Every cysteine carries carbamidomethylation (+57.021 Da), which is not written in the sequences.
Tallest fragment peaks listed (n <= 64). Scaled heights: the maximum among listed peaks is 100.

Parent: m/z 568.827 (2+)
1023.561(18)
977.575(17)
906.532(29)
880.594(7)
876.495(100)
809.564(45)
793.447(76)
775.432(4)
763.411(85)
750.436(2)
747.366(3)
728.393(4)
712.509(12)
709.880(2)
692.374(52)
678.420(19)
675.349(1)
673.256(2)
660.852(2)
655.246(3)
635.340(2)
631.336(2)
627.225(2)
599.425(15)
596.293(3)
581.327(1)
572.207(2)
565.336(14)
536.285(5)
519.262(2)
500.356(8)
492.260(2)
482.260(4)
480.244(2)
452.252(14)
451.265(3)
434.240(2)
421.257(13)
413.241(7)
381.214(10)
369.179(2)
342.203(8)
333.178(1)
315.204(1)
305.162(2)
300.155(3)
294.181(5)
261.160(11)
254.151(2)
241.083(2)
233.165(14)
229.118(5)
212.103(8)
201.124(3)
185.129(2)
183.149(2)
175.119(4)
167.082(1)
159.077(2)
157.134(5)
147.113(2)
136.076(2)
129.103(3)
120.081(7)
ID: LFLAGVDVFR [0.99]
Mods: none | Formula: C55H85N13O13 | Calculated mass: 1135.6390 Da | Bond coverage: 7 of 9 | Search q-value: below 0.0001 | Source protein: pyruvate kinase (BN1205_105190, B6KVA2) | Location: 368-377 | Protein's organism: Toxoplasma gondii | Measured neutral mass: 1135.639 Da | Order not fixed by the main ion series: G5-V6, V8-F9
Fragment matches: immonium F = 120.081, internal-LA-CO = 157.134, y1 = 175.119, internal-LA = 185.129, a2 = 233.165, b2 = 261.160, y2-NH3 = 305.162, y3 = 421.257, y4-NH3 = 519.262, y4 = 536.285, y6-NH3 = 675.349, y6 = 692.374, y7 = 763.411, y8 = 876.495, y9 = 1023.561
Probably mixed in: ASAIDLLASFK, charge 2, m/z 568.33; its peaks: y1 = 147.113, b2 = 159.077, y2 = 294.181, y3 = 381.214, y4 = 452.252, y5 = 565.336, y6 = 678.420, y7 = 793.447, y8 = 906.532, y9 = 977.575

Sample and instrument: Species listed for the study: Homo sapiens and Toxoplasma gondii RH. Sample conditions: strain: RH AP2XII-1 mAID / AP2XI-2 mAID; material: infected human foreskin fibroblast cells; genotype: AP2XII-1 and AP2XI-2 conditional double knockdown (auxin-inducible degron); treatment: indole-3-acetic acid (AP2 depletion); time: 48 h; medium: DMEM with 10% fetal bovine serum. The protease here was trypsin. Measured on Q Exactive HF.